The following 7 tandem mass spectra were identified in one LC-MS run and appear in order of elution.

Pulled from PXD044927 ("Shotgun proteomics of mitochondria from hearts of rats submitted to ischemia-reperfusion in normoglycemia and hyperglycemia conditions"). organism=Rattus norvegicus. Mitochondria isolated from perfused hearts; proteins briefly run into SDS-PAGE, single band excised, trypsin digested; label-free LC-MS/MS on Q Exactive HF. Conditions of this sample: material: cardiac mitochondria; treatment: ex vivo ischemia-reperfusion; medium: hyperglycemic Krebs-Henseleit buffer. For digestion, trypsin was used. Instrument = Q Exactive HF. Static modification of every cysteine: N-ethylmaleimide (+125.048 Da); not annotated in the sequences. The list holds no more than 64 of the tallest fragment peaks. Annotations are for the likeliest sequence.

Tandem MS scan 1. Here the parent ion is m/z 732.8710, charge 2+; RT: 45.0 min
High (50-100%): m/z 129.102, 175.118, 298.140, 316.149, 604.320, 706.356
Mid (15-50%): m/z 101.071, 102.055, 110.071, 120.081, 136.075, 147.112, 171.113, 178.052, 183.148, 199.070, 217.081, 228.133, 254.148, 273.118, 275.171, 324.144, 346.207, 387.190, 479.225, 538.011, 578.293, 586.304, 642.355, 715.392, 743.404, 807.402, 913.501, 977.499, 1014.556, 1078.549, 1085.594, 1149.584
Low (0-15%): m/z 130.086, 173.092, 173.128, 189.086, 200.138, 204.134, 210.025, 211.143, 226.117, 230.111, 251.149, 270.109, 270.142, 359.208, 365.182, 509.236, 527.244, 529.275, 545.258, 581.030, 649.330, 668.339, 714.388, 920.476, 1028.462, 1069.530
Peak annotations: 147.112: y1+ +K, 365.182: y3+ +M(+15.99)A, 479.225: y4+ +N, 578.293: y5+ +V, 649.330: y6+ +A, 706.356: y7+ +G, 807.402: y8+ +T, 920.476: y9+ +L, 977.499: y10+ +G, 1078.549: y11+ +T, 1149.584: y12+ +A, 217.081: b2+ +DT, 316.149: b3+ +V, 387.190: b4+ +A, 545.258: b6+ +TG, 129.102: y1-H2O+, 130.086: y1-NH3+, 200.138: y2-H2O+, 642.355: y7-CH4SO+, 743.404: y8-CH4SO+, 913.501: y10-CH4SO+, 1014.556: y11-CH4SO+, 1085.594: y12-CH4SO+, 199.070: b2-H2O+, 298.140: b3-H2O+, 527.244: b6-H2O+, 189.086: a2+, 228.133: GAV internal, 230.111: ATG internal
Candidate: DTVATGLTGAVNM(+15.99)AK, very high
Formula: C60H105N17O23S; Precursor error: -1.1 ppm; Source protein: Perilipin 4 (Plin4, M0R7S5); Organism: Rattus norvegicus; Measured neutral mass: 1463.727 Da; Order taken from the database: D1-T2, M13-A14

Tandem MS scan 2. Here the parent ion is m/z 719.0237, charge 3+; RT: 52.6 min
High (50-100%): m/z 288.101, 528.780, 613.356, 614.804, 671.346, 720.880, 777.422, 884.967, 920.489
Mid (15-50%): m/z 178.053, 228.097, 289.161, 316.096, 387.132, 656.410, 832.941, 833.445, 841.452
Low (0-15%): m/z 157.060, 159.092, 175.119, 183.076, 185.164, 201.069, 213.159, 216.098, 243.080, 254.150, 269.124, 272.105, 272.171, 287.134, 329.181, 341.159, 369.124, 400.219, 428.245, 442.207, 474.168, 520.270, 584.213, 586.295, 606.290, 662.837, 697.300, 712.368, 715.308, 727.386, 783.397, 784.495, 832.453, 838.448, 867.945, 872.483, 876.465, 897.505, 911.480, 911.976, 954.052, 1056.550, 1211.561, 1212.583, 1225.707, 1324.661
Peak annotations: 175.119: y1+ +R, 289.161: y2+ +N, 428.245: y7++, 1056.550: y9+ +NS, 528.780: y9++, 586.295: y10++ +D, 614.804: y11++ +G, 671.346: y12++ +L, 720.880: y13++ +V, 777.422: y14++ +L, 841.452: y15++ +Q, 884.967: y16++ +S, 920.489: y17++ +A, 316.096: b2+ +SC, 387.132: b3+ +A, 474.168: b4+ +S, 715.308: b6+ +QL, 838.448: y7-NH3+, 520.270: y9-NH3++, 606.290: y11-NH3++, 1324.661: y12-NH3+, 662.837: y12-NH3++, 712.368: y13-NH3++, 832.453: y15-H2O++, 832.941: y15-NH3++, 911.480: y17-H2O++, 911.976: y17-NH3++, 369.124: b3-H2O+, 584.213: b5-H2O+, 697.300: b6-H2O+, 288.101: a2+, 185.164: LV-CO internal, 213.159: LV internal, 216.098: SQ internal, 269.124: ASQ-H2O internal, 287.134: ASQ internal, 329.181: SQL internal, 400.219: ASQL internal, 833.445: y15-NH3++ iso1
Candidate: SCASQLVLGDNSPALRENR, very high
Formula: C88H147N29O32S; Precursor error: +0.2 ppm; Source protein: Aspartate aminotransferase, cytoplasmic (Got1, P13221); Organism: Rattus norvegicus; Measured neutral mass: 2154.049 Da; Order taken from the database: S1-C2, N11-S12, P13-E17

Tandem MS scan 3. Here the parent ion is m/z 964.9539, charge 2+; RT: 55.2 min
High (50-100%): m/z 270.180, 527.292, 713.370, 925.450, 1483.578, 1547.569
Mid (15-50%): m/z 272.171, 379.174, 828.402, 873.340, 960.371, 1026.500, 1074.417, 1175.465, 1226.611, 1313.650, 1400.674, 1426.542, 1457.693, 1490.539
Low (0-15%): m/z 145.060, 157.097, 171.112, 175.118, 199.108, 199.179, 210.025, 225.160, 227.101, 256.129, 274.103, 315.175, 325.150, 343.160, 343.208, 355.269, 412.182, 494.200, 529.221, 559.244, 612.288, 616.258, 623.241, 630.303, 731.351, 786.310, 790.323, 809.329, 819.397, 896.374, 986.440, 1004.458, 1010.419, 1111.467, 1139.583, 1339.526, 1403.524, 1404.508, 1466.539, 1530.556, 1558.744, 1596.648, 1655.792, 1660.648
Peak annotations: 175.118: y1+ +R, 272.171: y2+ +P, 343.208: y3+ +A, 527.292: y5+ +PS, 713.370: y6+ +W, 828.402: y7+ +D, 925.450: y8+ +P, 1026.500: y9+ +T, 1139.583: y10+ +L, 1226.611: y11+ +S, 1313.650: y12+ +S, 1400.674: y13+ +S, 1457.693: y14+ +G, 1558.744: y15+ +T, 1655.792: y16+ +P, 145.060: b2+ +SG, 274.103: b3+ +E, 529.221: b6+ +PTG, 616.258: b7+ +S, 790.323: b9+ +SS, 1004.458: b11+ +LT, 819.397: y16-H2O++, 986.440: b11-H2O+, 171.112: PT-CO internal, 199.108: PT internal, 227.101: EP internal, 256.129: PTG internal, 343.160: PTGS internal
Candidate: SGEPTGSSSLTPDWPSAPR, very high
Formula: C82H125N23O31; Precursor error: +1.1 ppm; Source protein: Similar to RIKEN cDNA 2310042D19 (Perm1, A6IUW7); Organism: Rattus norvegicus; Measured neutral mass: 1927.893 Da; Order taken from the database: S1-G2, P15-S16
Further peaks fit a co-eluting peptide: VGLIGSCTNSSYEDM(+15.99)GR/2 at m/z 965.41, with 157.097: b2+, 270.180: b3+, 379.174: y3+, 494.200: y4+, 623.241: y5+, 786.310: y6+, 873.340: y7+, 960.371: y8+, 1074.417: y9+, 1175.465: y10+, 1403.524: y11+, 1490.539: y12+, 1547.569: y13+, 1660.648: y14+

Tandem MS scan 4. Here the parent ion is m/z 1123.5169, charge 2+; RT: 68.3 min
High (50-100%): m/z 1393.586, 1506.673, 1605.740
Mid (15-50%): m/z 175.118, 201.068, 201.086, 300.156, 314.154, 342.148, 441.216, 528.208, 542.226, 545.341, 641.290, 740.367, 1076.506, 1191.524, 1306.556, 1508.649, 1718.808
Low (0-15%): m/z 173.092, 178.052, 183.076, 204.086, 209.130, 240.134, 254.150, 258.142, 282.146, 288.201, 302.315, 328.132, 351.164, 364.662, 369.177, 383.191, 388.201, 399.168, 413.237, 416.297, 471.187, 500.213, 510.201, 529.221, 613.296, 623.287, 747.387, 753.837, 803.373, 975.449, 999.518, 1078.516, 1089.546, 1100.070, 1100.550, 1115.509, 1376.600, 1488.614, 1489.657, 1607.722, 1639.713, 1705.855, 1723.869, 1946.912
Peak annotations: 175.118: y1+ +R, 288.201: y2+ +I, 416.297: y3+ +K, 545.341: y4+ +E, 747.387: y6+ +SD, 975.449: y7+ +C, 1076.506: y8+ +T, 1191.524: y9+ +D, 1306.556: y10+ +D, 1393.586: y11+ +S, 1506.673: y12+ +L, 753.837: y12++, 1605.740: y13+ +V, 803.373: y13++, 1718.808: y14+ +I, 1946.912: y15+ +C, 201.086: b2+ +EA, 300.156: b3+ +V, 528.208: b4+ +C, 641.290: b5+ +I, 740.367: b6+ +V, 1489.657: y12-NH3+, 183.076: b2-H2O+, 282.146: b3-H2O+, 510.201: b4-H2O+, 623.287: b5-H2O+, 173.092: a2+, 500.213: a4+, 613.296: a5+, 240.134: EK-H2O internal, 258.142: EK internal, 314.154: CI-CO internal, 328.132: VC internal, 342.148: CI internal, 399.168: AVC internal, 441.216: VCI internal
Candidate: EAVCIVLSDDTCSDEKIR, very high
Formula: C93H152N24O36S2; Precursor error: -2.2 ppm; Source protein: Transitional endoplasmic reticulum ATPase (Vcp, P46462); Organism: Rattus norvegicus; Measured neutral mass: 2245.019 Da; Order taken from the database: E1-A2, S13-D14

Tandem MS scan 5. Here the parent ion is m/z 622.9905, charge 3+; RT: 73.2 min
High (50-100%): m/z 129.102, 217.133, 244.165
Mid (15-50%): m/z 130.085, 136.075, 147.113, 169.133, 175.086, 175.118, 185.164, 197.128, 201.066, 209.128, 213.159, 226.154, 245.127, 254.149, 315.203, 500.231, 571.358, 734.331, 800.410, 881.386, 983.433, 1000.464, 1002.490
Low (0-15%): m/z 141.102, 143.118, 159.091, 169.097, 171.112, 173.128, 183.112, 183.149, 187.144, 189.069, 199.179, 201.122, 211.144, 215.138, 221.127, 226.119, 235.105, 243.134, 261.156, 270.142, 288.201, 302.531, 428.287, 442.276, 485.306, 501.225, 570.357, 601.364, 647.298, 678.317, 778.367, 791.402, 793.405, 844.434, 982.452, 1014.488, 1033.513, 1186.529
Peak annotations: 175.118: y1+ +R, 500.231: y3+ +PC, 647.298: y4+ +F, 734.331: y5+ +S, 881.386: y6+ +F, 982.452: y7+ +T, 1186.529: y9+ +GF, 485.306: b4+, 226.119: b2-H2O+
Candidate: DKKLPVGFTFSFPCR, high
Formula: C88H131N21O22S; Precursor error: -0.1 ppm; Source protein: Hexokinase-1 (Hk1, P05708); Organism: Rattus norvegicus; Measured neutral mass: 1865.950 Da; Order taken from the database: D1-L4, P5-V6, G7-F8, P13-C14

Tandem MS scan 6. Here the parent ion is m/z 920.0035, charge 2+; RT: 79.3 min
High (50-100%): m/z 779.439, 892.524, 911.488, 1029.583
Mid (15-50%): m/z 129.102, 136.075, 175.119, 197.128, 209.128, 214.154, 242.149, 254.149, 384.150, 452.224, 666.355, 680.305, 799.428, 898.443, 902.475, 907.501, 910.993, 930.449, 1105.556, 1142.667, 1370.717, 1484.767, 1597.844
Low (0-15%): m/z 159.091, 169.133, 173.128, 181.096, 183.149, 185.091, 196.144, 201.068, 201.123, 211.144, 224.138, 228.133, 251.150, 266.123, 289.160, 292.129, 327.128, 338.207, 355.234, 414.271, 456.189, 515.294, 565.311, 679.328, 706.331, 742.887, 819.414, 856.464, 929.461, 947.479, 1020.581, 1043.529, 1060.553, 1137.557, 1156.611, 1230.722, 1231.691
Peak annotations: 175.119: y1+ +R, 289.160: y2+ +N, 452.224: y3+ +Y, 565.311: y4+ +L, 666.355: y5+ +T, 779.439: y6+ +I, 892.524: y7+ +I, 1029.583: y8+ +H, 515.294: y8++, 1142.667: y9+ +L, 1370.717: y10+ +C, 1484.767: y11+ +N, 742.887: y11++, 1597.844: y12+ +L, 799.428: y12++, 242.149: b2+ +QL, 355.234: b3+ +L, 947.479: b7+, 1060.553: b8+ +I, 224.138: b2-H2O+, 338.207: b3-NH3+, 679.328: b5-H2O+, 680.305: b5-NH3+, 929.461: b7-H2O+, 930.449: b7-NH3+, 1043.529: b8-NH3+, 1156.611: b9-NH3+, 214.154: a2+, 910.993: parent-H2O++, 911.488: parent-NH3++, 228.133: LN internal, 251.150: LH internal, 456.189: LNC internal, 136.075: Imm-Y
Candidate: QLLNCLHIITLYNR, very high
Formula: C83H135N23O22S; Precursor error: +2.8 ppm; Measured neutral mass: 1837.992 Da; Order taken from the database: Q1-L2

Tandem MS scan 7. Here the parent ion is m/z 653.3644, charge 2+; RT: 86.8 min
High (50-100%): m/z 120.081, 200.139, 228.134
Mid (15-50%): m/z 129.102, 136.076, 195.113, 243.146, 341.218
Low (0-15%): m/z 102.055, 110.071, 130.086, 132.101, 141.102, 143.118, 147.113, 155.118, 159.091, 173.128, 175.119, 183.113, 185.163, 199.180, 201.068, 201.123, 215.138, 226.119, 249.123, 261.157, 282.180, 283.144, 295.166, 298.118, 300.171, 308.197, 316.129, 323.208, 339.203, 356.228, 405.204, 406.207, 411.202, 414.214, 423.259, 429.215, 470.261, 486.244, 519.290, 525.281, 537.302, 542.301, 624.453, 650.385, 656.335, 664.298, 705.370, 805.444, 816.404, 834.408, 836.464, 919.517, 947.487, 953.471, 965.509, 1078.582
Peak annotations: 132.101: y1+ +I, 295.166: y2+ +Y, 423.259: y3+ +K, 537.302: y4+ +N, 650.385: y5+ +L, 836.464: y6+ +W, 965.509: y7+ +E, 1078.582: y8+ +I, 228.134: b2+ +NL, 341.218: b3+ +I, 470.261: b4+ +E, 656.335: b5+ +W, 519.290: y4-H2O+, 323.208: b3-H2O+, 200.139: a2+, 243.146: NK internal, 298.118: EW-H2O internal, 300.171: WL internal, 316.129: EW internal, 356.228: LNK internal, 406.207: NKY internal, 411.202: IEW-H2O internal, 414.214: WLN internal, 429.215: IEW internal, 102.055: Imm-E, 136.076: Imm-Y, 159.091: Imm-W
Candidate: NLIEWLNKYI, very high
Formula: C63H96N14O16; Precursor error: +1.1 ppm; Source protein: Carboxymethylenebutenolidase homolog (Cmbl, Q7TP52); Organism: Rattus norvegicus; Measured neutral mass: 1304.714 Da; Order taken from the database: N1-L2